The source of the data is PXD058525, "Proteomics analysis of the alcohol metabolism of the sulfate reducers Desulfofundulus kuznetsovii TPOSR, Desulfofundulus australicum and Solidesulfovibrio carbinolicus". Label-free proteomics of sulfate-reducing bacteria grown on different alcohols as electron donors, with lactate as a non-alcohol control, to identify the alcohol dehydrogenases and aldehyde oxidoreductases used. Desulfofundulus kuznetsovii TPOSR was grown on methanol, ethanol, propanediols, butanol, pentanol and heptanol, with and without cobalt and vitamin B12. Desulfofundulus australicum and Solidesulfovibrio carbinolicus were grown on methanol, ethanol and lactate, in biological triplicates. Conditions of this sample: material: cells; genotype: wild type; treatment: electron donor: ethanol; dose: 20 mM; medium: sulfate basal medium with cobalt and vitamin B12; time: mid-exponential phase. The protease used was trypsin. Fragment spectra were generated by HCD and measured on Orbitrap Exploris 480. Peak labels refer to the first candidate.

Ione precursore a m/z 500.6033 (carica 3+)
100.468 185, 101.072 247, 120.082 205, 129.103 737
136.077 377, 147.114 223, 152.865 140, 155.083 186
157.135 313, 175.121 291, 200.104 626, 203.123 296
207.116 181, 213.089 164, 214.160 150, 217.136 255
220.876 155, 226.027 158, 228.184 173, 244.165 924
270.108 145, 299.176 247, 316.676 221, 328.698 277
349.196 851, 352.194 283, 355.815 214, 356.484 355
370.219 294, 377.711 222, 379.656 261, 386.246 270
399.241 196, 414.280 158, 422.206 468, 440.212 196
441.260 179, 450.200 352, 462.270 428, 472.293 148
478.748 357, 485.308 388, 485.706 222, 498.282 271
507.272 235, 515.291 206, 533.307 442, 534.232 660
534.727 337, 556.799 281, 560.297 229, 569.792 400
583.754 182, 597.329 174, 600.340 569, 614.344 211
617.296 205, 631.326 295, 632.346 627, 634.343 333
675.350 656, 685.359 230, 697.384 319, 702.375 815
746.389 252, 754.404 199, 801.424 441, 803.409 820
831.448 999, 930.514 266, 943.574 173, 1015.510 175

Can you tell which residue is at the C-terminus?
Lysine (K)

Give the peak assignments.
147.114 y1, 244.165 y2, 386.246 y4, 485.308 y5, 600.340 y6, 697.384 y7, 349.196 y7 2+, 754.404 y8, 377.711 y8 2+, 399.241 b3, 675.350 b5, 746.389 b6, 803.409 b7, 1015.510 b9, 129.103 y1-H2O, 270.108 int. GPD, 120.082 Imm-F

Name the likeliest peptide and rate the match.
* LERFEAGPDVAAPK, secure, 99%